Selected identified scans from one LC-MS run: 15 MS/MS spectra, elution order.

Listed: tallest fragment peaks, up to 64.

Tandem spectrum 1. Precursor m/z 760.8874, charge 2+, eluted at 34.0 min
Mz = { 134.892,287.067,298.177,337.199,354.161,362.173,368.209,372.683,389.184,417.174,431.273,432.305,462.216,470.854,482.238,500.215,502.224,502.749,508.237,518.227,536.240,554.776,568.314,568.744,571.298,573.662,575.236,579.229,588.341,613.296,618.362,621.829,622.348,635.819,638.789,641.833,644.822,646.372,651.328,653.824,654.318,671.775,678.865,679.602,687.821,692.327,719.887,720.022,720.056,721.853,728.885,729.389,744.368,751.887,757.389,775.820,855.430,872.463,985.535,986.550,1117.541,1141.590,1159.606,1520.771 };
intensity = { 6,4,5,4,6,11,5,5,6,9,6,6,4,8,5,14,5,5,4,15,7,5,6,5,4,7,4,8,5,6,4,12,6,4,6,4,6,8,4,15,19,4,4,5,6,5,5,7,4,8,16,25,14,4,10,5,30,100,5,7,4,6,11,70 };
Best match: TLM(ox)SSIPEQSGARK
Conf.: 0.90
Labelled peaks:
| m/z | ion |
|---|---|
| 298.177 | b3-CH4SO+ |
| 362.173 | b3+ |
| 431.273 | y4+ |
| 518.227 | b5-H2O+ |
| 536.240 | b5+ |
| 571.298 | y11-H2O++ |
| 621.829 | y12-CH4SO++ |
| 644.822 | y12-H2O++ |
| 646.372 | y6+ |
| 653.824 | y12++ |
| 751.887 | prec-H2O++ |
| 757.389 | y7-H2O+ |
| 855.430 | y8-NH3+ |
| 872.463 | y8+ |
| 985.535 | y9+ |
| 1141.590 | y11-H2O+ |
| 1159.606 | y11+ |
| 1520.771 | prec+ |

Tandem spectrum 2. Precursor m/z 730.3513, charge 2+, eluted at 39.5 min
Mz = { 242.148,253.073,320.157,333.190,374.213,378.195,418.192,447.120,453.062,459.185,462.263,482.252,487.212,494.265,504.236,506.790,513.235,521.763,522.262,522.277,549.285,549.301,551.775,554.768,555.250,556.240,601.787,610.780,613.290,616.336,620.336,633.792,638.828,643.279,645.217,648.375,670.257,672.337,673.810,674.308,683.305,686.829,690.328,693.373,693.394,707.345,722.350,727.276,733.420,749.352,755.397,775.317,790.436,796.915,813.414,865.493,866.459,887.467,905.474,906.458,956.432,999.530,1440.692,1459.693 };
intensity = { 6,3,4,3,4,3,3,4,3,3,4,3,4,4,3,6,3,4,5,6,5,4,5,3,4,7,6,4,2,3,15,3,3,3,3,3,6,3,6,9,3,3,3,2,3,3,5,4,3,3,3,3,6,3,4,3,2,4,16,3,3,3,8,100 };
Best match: LSGC(cam)HDGLASSISR
Conf.: 0.99
Labelled peaks:
| m/z | ion |
|---|---|
| 242.148 | internal-GLA |
| 462.263 | y4+ |
| 521.763 | y10++ |
| 522.262 | y10++ iso1 |
| 549.301 | y5+ |
| 601.787 | y11++ |
| 620.336 | y6+ |
| 670.257 | b6+ |
| 673.810 | y13++ |
| 674.308 | y13++ iso1 |
| 727.276 | b7+ |
| 733.420 | y7+ |
| 790.436 | y8+ |
| 887.467 | y9-H2O+ |
| 905.474 | y9+ |
| 1459.693 | prec+ |

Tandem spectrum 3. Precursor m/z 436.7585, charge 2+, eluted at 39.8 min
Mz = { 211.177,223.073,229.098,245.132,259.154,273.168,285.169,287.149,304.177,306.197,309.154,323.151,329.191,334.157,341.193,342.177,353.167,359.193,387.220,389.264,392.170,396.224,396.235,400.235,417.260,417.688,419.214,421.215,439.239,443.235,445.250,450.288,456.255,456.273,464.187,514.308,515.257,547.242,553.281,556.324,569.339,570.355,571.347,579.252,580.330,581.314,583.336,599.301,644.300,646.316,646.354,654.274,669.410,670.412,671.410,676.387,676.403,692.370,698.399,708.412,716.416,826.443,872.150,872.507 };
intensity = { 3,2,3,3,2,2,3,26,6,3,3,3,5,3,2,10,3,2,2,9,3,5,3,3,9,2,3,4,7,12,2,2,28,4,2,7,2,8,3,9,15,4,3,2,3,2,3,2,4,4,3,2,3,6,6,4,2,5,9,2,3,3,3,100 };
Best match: FRLPPSR
Conf.: 0.98
Labelled peaks:
| m/z | ion |
|---|---|
| 285.169 | y5++ |
| 287.149 | b2-NH3+ |
| 304.177 | b2+ |
| 341.193 | y3-H2O+ |
| 342.177 | y3-NH3+ |
| 389.264 | a3+ |
| 400.235 | b3-NH3+ |
| 417.260 | b3+ |
| 439.239 | y4-NH3+ |
| 456.255 | y4+ |
| 514.308 | b4+ |
| 569.339 | y5+ |
| 698.399 | b6+ |
| 708.412 | y6-NH3+ |
| 872.507 | prec+ |

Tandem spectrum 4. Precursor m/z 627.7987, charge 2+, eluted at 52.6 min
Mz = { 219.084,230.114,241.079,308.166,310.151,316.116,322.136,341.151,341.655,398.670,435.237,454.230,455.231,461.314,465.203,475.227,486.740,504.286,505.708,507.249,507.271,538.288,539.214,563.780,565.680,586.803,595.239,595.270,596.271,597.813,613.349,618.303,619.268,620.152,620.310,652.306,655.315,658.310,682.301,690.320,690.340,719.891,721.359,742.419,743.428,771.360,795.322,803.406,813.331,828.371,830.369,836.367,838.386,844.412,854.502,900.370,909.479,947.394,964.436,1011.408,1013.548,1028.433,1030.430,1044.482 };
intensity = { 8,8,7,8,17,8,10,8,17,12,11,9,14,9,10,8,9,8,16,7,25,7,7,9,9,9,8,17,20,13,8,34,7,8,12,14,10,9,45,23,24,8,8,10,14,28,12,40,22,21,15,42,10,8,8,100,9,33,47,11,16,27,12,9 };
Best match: LIQSMSC(cam)M(ox)LR
Conf.: 0.99
Labelled peaks:
| m/z | ion |
|---|---|
| 341.655 | y5++ |
| 435.237 | y3+ |
| 505.708 | y8-H2O++ |
| 595.270 | y4+ |
| 618.303 | y5-CH4SO+ |
| 682.301 | y5+ |
| 900.370 | y7+ |
| 964.436 | y8-CH4SO+ |
| 1011.408 | y8-NH3+ |
| 1028.433 | y8+ |

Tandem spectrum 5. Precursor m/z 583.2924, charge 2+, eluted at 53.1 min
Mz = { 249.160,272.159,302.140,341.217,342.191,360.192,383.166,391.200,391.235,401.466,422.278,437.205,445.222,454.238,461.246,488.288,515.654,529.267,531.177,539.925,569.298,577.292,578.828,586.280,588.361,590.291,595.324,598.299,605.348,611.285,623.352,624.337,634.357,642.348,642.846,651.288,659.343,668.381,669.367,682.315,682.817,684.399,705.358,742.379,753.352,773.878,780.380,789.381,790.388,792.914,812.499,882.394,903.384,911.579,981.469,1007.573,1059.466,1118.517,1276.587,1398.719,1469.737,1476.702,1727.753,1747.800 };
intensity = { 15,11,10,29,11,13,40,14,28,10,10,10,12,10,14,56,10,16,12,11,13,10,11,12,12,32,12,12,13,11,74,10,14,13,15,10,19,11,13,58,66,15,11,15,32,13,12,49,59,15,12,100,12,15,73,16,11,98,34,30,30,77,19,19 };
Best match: AILDASATM(ox)EK
Conf.: 0.90
Labelled peaks:
| m/z | ion |
|---|---|
| 624.337 | b7-H2O+ |
| 642.348 | b7+ |
| 682.315 | y6+ |
| 753.352 | y7+ |
| 981.469 | y9+ |

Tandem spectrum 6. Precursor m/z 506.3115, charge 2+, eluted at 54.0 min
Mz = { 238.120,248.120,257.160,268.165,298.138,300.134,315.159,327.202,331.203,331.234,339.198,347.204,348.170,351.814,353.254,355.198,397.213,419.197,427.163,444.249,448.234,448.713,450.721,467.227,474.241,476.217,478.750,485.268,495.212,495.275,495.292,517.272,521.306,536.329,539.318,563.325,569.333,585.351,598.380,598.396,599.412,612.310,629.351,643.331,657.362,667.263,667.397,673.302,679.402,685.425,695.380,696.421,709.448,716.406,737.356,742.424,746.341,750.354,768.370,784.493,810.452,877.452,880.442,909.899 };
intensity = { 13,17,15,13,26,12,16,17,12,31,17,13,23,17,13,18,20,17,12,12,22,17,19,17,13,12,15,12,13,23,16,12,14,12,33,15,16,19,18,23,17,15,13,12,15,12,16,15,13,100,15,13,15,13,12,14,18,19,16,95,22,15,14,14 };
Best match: VQVSPAVLAK
Conf.: 0.90
Labelled peaks:
| m/z | ion |
|---|---|
| 268.165 | internal-PAV |
| 327.202 | b3+ |
| 331.234 | y3+ |
| 355.198 | internal-VSPA |
| 397.213 | b4-NH3+ |
| 598.396 | y6+ |
| 685.425 | y7+ |
| 784.493 | y8+ |

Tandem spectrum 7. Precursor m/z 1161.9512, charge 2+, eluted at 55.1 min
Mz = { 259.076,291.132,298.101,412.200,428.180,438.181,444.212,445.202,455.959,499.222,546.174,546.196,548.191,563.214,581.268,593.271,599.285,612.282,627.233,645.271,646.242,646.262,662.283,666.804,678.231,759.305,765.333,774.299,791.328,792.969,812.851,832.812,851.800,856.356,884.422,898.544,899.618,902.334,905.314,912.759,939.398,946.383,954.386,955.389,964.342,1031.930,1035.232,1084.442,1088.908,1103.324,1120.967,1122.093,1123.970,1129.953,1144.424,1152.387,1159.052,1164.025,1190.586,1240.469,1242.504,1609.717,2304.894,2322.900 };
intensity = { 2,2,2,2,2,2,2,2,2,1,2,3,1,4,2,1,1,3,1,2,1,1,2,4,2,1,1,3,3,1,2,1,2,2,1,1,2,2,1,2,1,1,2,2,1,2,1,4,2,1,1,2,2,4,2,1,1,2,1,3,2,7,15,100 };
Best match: QM(ox)ASEVEYEDGPDDEGNM(ox)FK
Conf.: 0.90
Labelled peaks:
| m/z | ion |
|---|---|
| 259.076 | b2-NH3+ |
| 546.196 | b5-NH3+ |
| 563.214 | b5+ |
| 612.282 | y5+ |
| 662.283 | b6+ |
| 774.299 | b7-NH3+ |
| 791.328 | b7+ |
| 856.356 | y7+ |
| 954.386 | b8+ |
| 955.389 | b8+ iso1 |
| 1088.908 | y19-H2O++ |
| 1129.953 | prec-CH4SO++ |
| 1240.469 | y11+ |
| 2322.900 | prec+ |

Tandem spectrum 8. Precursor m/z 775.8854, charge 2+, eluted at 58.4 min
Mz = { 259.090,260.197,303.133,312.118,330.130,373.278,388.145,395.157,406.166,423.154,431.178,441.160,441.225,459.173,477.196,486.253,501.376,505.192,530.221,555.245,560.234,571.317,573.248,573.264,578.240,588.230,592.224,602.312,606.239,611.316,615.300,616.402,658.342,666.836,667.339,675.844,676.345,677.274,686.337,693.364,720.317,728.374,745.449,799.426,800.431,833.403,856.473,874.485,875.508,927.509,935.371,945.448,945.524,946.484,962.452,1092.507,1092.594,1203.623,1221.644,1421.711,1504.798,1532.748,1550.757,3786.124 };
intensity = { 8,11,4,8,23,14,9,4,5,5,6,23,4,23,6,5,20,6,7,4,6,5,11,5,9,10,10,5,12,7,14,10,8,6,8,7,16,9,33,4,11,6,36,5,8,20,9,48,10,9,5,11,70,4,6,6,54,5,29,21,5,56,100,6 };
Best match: EAEEFAEEDKILK
Conf.: 0.99
Labelled peaks:
| m/z | ion |
|---|---|
| 259.090 | internal-EE |
| 260.197 | y2+ |
| 312.118 | b3-H2O+ |
| 330.130 | b3+ |
| 373.278 | y3+ |
| 431.178 | a4+ |
| 441.160 | b4-H2O+ |
| 459.173 | b4+ |
| 477.196 | internal-AEEF |
| 486.253 | internal-EDKI |
| 501.376 | y4+ |
| 588.230 | b5-H2O+ |
| 602.312 | y10-H2O++ |
| 606.239 | b5+ |
| 611.316 | y10++ |
| 616.402 | y5+ |
| 666.836 | y11-H2O++ |
| 667.339 | y11-NH3++ |
| 675.844 | y11++ |
| 677.274 | b6+ |
| 745.449 | y6+ |
| 856.473 | y7-H2O+ |
| 874.485 | y7+ |
| 927.509 | y8-H2O+ |
| 935.371 | b8+ |
| 945.524 | y8+ |
| 1092.594 | y9+ |
| 1203.623 | y10-H2O+ |
| 1221.644 | y10+ |
| 1421.711 | y12+ |
| 1550.757 | prec+ |

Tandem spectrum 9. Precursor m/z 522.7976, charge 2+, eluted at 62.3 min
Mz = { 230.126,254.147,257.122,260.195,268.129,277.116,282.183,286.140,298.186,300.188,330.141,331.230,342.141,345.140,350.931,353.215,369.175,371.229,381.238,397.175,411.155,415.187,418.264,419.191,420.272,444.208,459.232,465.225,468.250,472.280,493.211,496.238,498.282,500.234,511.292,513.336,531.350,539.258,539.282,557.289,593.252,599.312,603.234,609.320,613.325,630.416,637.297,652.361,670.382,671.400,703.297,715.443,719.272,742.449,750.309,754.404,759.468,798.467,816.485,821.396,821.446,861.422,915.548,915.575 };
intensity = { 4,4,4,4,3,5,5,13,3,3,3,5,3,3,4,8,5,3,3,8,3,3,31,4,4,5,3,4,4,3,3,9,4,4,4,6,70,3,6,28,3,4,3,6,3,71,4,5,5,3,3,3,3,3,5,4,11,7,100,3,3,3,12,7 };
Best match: EVGEVLSAIK
Conf.: 0.99
Labelled peaks:
| m/z | ion |
|---|---|
| 260.195 | y2+ |
| 268.129 | b3-H2O+ |
| 286.140 | b3+ |
| 331.230 | y3+ |
| 371.229 | y7-H2O++ |
| 397.175 | b4-H2O+ |
| 415.187 | b4+ |
| 418.264 | y4+ |
| 496.238 | b5-H2O+ |
| 513.336 | y5-H2O+ |
| 531.350 | y5+ |
| 609.320 | b6-H2O+ |
| 630.416 | y6+ |
| 759.468 | y7+ |
| 798.467 | y8-H2O+ |
| 816.485 | y8+ |
| 915.548 | y9+ |

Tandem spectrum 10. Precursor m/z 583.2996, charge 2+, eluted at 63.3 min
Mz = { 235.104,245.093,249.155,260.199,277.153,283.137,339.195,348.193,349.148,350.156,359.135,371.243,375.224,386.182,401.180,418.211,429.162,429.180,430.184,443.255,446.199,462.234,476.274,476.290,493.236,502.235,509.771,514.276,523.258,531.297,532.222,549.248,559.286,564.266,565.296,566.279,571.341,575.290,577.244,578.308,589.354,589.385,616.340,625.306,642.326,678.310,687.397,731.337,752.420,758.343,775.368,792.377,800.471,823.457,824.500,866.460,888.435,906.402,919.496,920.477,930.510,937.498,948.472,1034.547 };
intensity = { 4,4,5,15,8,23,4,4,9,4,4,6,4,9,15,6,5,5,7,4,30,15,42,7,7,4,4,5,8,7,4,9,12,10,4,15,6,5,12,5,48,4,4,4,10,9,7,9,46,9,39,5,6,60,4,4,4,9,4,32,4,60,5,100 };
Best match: MPNAYLTDLK
Conf.: 0.99
Labelled peaks:
| m/z | ion |
|---|---|
| 260.199 | y2+ |
| 277.153 | internal-YL |
| 348.193 | internal-AYL |
| 349.148 | internal-NAY |
| 375.224 | y3+ |
| 462.234 | internal-NAYL |
| 476.274 | y4+ |
| 549.248 | a5+ |
| 559.286 | internal-PNAYL |
| 571.341 | y5-H2O+ |
| 577.244 | b5+ |
| 589.354 | y5+ |
| 752.420 | y6+ |
| 823.457 | y7+ |
| 906.402 | b8+ |
| 919.496 | y8-H2O+ |
| 920.477 | y8-NH3+ |
| 937.498 | y8+ |
| 1034.547 | y9+ |

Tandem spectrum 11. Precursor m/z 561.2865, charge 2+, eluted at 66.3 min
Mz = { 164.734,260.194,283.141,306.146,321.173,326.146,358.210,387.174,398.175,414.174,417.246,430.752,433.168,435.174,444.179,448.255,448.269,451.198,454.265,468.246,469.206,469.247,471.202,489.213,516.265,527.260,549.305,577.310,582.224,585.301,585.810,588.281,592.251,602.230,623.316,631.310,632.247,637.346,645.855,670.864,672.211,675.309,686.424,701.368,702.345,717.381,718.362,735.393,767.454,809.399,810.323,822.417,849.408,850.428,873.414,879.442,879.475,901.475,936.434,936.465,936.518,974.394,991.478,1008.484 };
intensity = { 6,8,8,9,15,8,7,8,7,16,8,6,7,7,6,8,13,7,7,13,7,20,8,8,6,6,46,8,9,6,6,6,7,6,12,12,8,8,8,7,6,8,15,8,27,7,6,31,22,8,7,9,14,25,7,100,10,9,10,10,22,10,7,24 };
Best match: IEGSWTGMLK
Conf.: 0.99
Labelled peaks:
| m/z | ion |
|---|---|
| 260.194 | y2+ |
| 448.255 | y4+ |
| 549.305 | y5+ |
| 717.381 | y6-H2O+ |
| 718.362 | y6-NH3+ |
| 735.393 | y6+ |
| 822.417 | y7+ |
| 879.442 | y8+ |
| 1008.484 | y9+ |
Looks chimeric with: LASFAYFSSK [z=2] - y4+ 468.246, y5+ 631.310, y6+ 702.345, y7+ 849.408

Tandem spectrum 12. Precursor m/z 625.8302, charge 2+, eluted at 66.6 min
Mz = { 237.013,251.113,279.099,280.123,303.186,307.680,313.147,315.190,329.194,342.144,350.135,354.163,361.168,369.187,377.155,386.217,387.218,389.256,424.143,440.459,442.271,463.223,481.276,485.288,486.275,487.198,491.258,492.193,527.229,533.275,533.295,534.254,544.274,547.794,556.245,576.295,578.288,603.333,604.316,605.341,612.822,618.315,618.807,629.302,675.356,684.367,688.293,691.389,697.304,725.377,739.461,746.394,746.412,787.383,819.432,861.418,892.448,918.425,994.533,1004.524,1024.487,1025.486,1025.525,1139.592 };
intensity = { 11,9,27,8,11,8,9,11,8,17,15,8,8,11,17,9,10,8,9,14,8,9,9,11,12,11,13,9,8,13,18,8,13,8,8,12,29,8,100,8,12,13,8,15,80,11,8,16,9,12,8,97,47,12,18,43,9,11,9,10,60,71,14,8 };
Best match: ILYDAAAFGGPR
Conf.: 0.99
Labelled peaks:
| m/z | ion |
|---|---|
| 329.194 | y3+ |
| 350.135 | internal-YDA |
| 369.187 | y4-NH3+ |
| 386.217 | y4+ |
| 533.275 | y5+ |
| 576.295 | b5+ |
| 604.316 | y6+ |
| 675.356 | y7+ |
| 746.394 | y8+ |
| 861.418 | y9+ |
| 1024.487 | y10+ |
| 1025.486 | y10+ iso1 |

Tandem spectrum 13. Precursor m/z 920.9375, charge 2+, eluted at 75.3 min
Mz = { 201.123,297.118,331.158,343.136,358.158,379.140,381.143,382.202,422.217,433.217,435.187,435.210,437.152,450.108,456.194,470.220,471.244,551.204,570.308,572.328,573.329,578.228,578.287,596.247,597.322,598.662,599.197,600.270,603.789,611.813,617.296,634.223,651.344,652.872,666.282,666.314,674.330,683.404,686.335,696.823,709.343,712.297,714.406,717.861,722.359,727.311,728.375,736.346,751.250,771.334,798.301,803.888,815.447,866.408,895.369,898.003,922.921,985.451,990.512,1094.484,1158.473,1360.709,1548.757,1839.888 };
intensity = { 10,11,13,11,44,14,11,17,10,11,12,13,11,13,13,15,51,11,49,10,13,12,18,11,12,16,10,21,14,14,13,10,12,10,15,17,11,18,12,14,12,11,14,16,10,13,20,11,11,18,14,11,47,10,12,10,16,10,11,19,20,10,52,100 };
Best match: DLEIVLDGTNM(ox)NYAEK
Conf.: 0.90
Labelled peaks:
| m/z | ion |
|---|---|
| 201.123 | a2+ |
| 358.158 | b3+ |
| 471.244 | b4+ |
| 570.308 | b5+ |
| 683.404 | b6+ |
| 771.334 | y6+ |
| 1158.473 | y10+ |
| 1548.757 | y14-CH4SO+ |

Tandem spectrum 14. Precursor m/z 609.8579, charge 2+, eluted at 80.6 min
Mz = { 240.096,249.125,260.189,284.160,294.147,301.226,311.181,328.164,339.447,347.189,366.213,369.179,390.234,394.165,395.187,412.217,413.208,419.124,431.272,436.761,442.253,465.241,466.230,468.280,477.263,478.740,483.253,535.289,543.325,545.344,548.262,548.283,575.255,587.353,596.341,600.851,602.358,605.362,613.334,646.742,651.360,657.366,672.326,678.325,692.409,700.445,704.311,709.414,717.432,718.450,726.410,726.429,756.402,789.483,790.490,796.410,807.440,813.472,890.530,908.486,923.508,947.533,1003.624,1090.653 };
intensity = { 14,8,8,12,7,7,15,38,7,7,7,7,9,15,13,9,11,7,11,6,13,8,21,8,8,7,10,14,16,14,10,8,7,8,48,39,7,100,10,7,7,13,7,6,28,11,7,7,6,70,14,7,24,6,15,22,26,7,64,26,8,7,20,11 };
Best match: QSITALPFTLK
Conf.: 0.99
Labelled peaks:
| m/z | ion |
|---|---|
| 412.217 | b4-H2O+ |
| 413.208 | b4-NH3+ |
| 436.761 | y8-H2O++ |
| 483.253 | b5-H2O+ |
| 587.353 | y5-H2O+ |
| 596.341 | b6-H2O+ |
| 600.851 | prec-H2O++ |
| 605.362 | y5+ |
| 700.445 | y6-H2O+ |
| 718.450 | y6+ |
| 789.483 | y7+ |
| 890.530 | y8+ |
| 1003.624 | y9+ |
| 1090.653 | y10+ |

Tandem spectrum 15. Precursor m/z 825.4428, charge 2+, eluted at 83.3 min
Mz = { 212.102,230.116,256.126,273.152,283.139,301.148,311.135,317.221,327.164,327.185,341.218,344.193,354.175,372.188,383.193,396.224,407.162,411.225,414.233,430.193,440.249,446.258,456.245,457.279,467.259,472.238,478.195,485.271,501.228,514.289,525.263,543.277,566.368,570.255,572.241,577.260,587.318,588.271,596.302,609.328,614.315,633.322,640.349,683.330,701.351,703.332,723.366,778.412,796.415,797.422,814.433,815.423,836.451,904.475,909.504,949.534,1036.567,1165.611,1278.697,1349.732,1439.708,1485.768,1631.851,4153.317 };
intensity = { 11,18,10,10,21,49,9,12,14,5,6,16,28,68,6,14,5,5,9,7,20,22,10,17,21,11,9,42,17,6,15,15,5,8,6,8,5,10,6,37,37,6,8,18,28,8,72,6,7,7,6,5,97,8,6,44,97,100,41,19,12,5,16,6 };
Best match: ASAAAIESLINYEAVK
Conf.: 0.99
Labelled peaks:
| m/z | ion |
|---|---|
| 212.102 | b3-H2O+ |
| 230.116 | b3+ |
| 283.139 | b4-H2O+ |
| 301.148 | b4+ |
| 317.221 | y3+ |
| 341.218 | internal-LIN |
| 344.193 | a5+ |
| 354.175 | b5-H2O+ |
| 372.188 | b5+ |
| 446.258 | y4+ |
| 457.279 | a6+ |
| 467.259 | b6-H2O+ |
| 478.195 | internal-NYEA |
| 485.271 | b6+ |
| 596.302 | b7-H2O+ |
| 609.328 | y5+ |
| 614.315 | b7+ |
| 683.330 | b8-H2O+ |
| 701.351 | b8+ |
| 723.366 | y6+ |
| 796.415 | b9-H2O+ |
| 814.433 | b9+ |
| 836.451 | y7+ |
| 909.504 | b10-H2O+ |
| 949.534 | y8+ |
| 1036.567 | y9+ |
| 1165.611 | y10+ |
| 1278.697 | y11+ |
| 1349.732 | y12+ |
| 1485.768 | b15-H2O+ |

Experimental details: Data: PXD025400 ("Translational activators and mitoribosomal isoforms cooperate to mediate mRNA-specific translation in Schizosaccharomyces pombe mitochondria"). Taxon: Schizosaccharomyces pombe 927. Sample conditions: material: mitochondria; extract: anti-cMyc immunoprecipitate. Proteolysis: trypsin. MS instrument: timsTOF Pro.